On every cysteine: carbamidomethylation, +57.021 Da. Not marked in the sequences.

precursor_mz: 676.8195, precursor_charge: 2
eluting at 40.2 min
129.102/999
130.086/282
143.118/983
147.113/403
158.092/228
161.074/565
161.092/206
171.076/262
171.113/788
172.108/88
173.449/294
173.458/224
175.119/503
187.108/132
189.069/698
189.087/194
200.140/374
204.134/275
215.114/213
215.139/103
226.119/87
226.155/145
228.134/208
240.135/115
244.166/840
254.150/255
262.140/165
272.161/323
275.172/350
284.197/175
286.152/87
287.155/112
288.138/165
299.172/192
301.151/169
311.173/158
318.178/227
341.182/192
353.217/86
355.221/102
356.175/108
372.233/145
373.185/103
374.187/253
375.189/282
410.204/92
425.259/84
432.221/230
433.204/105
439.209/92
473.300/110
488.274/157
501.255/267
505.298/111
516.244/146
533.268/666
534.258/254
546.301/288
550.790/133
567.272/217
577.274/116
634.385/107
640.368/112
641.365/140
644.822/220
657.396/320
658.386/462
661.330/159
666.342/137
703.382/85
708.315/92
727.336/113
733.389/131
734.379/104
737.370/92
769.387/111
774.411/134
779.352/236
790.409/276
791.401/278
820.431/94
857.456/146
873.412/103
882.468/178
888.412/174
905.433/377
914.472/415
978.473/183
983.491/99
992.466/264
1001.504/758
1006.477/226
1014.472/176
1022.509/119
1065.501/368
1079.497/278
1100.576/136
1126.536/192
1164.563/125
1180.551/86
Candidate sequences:
1. GMVSGM[Oxidation]IDRN[Deamidated]GAK: moderate, 75%
2. GMVSGM[Oxidation]IDR[Deamidated]NGAK: very low, 20%
Taxon: Fusobacterium nucleatum | Measured neutral mass: 1351.624 Da
Ions assigned, taking the likeliest candidate:
129.102 → y1-H2O
130.086 → y1-NH3
147.113 → y1
161.074 → a2
189.069 → b2
200.140 → y2-H2O
275.172 → y3
288.138 → b3
546.301 → y5
644.822 → parent-CH4SO^2+
661.330 → y6
774.411 → y7
914.472 → y9-CH4SO
978.473 → y9
1001.504 → y10-CH4SO
1014.472 → b10-CH4SO
1065.501 → y10
1100.576 → y11-CH4SO
1164.563 → y11

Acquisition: The origin of the sample is Fusobacterium nucleatum subsp. nucleatum ATCC 23726. Sample conditions: strain: ATCC 23726; material: cells; genome: NZ_CP028109.1. The protein sample was treated with trypsin for digestion. Instrument = Orbitrap Fusion; fragmentation = HCD.